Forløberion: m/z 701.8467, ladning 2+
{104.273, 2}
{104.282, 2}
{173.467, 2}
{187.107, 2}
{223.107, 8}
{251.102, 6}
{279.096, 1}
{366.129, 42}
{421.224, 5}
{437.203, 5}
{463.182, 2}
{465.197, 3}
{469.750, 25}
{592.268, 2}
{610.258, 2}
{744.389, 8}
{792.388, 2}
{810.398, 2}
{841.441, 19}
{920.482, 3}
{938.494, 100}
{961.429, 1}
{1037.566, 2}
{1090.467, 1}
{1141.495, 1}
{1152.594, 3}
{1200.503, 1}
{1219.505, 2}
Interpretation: SYDVPPPNGESLK (high, 90%)
Modified residues: none
Elemental formula: C62H95N15O22
Calculated monoisotopic mass: 1401.6776 Da
Precursor mass error: +0.9 ppm
Bonds covered: 5 of 12
Source protein: Phosphoglycerate mutase (gpm1, B6JZG9)
Residues: 125-137
Species: Schizosaccharomyces japonicus
Observed mass: 1401.679 Da
Ion assignments:
  938.494 y9
  366.129 b3
  469.750 y9 2+
  841.441 y8
  744.389 y7
  223.107 a2
  251.102 b2
  437.203 a4
  421.224 y8 2+
  465.197 b4
  1152.594 y11
  920.482 y9-H2O
  1037.566 y10
  592.268 internal-PPPNGE
  279.096 internal-YD

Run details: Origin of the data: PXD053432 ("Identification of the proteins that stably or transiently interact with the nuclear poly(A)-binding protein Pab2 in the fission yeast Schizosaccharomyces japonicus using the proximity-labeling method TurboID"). The biological material was derived from Schizosaccharomyces japonicus. Digested with trypsin. For these measurements the instrument was Orbitrap Fusion and fragmentation was done by HCD.